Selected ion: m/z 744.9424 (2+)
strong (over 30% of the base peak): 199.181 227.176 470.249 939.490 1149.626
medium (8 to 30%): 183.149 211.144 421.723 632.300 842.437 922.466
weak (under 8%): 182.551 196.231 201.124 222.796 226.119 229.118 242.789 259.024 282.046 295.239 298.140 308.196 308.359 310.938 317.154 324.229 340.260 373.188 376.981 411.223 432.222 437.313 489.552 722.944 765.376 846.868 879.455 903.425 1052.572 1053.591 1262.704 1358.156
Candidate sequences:
* ILIPIPPLAEQER [99%]
Calculated monoisotopic mass: 1487.8712 Da; Matched intensity: 90%; Bond coverage: 7 of 12; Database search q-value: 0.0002; Protein: Type I restriction system specificity protein (hsdS-2, Q8KBA9); Location: 392-404; Species: Chlorobaculum tepidum; Order not shown by the fragments: P7-L8, A9-E10, Q11-R13
Fragment ions: y3 432.222; y5 632.300; y7 842.437; y7 2+ 421.723; y8 939.490; y8 2+ 470.249; y9 1052.572; y10 1149.626; y11 1262.704; b2 227.176; b3 340.260; b4 437.313; y8-NH3 922.466; a2 199.181; internal-IP-CO 183.149; internal-IP 211.144; internal-PIP 308.196; internal-LIP 324.229; internal-PLAE 411.223

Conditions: The origin of the sample is Chlorobaculum tepidum TLS. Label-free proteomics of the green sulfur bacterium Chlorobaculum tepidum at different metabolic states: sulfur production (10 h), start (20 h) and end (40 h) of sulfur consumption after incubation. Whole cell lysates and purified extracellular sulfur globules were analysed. The protein sample was treated with trypsin for digestion. Fragmented by HCD.